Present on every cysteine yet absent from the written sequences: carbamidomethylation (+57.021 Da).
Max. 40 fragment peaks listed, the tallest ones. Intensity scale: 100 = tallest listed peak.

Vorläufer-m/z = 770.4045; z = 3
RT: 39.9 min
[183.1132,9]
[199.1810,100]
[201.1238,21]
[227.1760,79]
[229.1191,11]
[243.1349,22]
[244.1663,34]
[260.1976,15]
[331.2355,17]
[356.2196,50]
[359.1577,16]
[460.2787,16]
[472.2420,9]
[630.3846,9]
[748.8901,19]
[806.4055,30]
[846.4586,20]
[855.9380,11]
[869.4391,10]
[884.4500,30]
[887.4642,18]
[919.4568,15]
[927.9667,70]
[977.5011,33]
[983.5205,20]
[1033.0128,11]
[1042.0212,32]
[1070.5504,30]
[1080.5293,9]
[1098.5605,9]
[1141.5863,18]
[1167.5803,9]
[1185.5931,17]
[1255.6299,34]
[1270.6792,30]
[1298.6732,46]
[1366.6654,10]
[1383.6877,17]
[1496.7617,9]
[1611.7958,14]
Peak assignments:
y2 +IK 260.1976
y3 +A 331.2355
y4 +E 460.2787
y6 +AV 630.3846
y8 +SE 846.4586
y9 +H 983.5205
y10 +S 1070.5504
y11 +A 1141.5863
y12 +N 1255.6299
y13 +Q 1383.6877
y14 +L 1496.7617
y14^2 748.8901
y15 +D 1611.7958
y15^2 806.4055
y16^2 +V 855.9380
y17^2 +G 884.4500
y18^2 +S 927.9667
y19^2 +V 977.5011
y20^2 +E 1042.0212
y21^2 +L 1098.5605
b2 +IL 227.1760
b3 +E 356.2196
y13-NH3 1366.6654
y18-NH3^2 919.4568
y20-H2O^2 1033.0128
a2 199.1810
int. EV-CO 201.1238
int. EV 229.1191
int. LE 243.1349
int. SGVD 359.1577
Sequences that fit: {"ILEVSGVDLQNASHSEAVEAIK": 0.99}
PTMs: none; Elemental formula: C99H165N27O36; Calculated mass: 2308.1911 Da; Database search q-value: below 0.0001; Taxon: Homo sapiens; Residues whose order the peaks leave open: S15-E16, A17-V18, I21-K22

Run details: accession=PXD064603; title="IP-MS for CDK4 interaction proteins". Material from Homo sapiens was analysed. Conditions of this sample: strain: HEK-293T; material: cells; genotype: Flag empty vector; treatment: anti-Flag immunoprecipitation; time: 48 h after transfection; extract: Flag M2-agarose pull-down, SDS-PAGE. The digest was prepared with trypsin. Fragmentation by HCD; spectra measured on Orbitrap Fusion Lumos.